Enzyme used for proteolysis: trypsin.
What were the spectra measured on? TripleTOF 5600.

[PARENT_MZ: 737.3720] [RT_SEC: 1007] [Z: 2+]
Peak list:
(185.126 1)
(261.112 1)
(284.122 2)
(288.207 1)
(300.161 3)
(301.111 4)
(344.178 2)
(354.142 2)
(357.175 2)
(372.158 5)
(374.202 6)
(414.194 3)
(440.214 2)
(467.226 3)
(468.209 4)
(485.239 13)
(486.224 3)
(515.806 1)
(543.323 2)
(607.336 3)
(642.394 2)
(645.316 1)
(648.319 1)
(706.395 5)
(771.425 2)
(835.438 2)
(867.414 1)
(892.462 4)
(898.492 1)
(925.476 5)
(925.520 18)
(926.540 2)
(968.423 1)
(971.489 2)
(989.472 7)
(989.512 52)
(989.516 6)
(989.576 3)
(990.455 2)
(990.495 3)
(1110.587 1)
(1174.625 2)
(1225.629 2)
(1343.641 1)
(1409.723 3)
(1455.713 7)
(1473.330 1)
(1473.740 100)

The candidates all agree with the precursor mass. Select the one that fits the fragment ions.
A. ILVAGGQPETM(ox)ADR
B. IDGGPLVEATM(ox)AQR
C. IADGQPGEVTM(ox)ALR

Answer C: IADGQPGEVTM(ox)ALR. Series b and y, matched ions: 0 for A, 2 for B and 13 for C.

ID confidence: 99%
Peak annotations:
ion	m/z
b2	185.126
int. PGE	284.122
y2	288.207
b3	300.161
int. DGQ	301.111
b4	357.175
int. ADGQ	372.158
b5-H2O	467.226
b5-NH3	468.209
b5	485.239
y5-CH4SO	543.323
y5	607.336
y6-CH4SO	642.394
y12^2+	645.316
y6	706.395
y7	835.438
b9	867.414
y8	892.462
y9-CH4SO	925.520
y9-H2O	971.489
y9	989.512
y11-CH4SO	1110.587
y11	1174.625
y12-CH4SO	1225.629
y13-NH3	1343.641
precursor	1473.740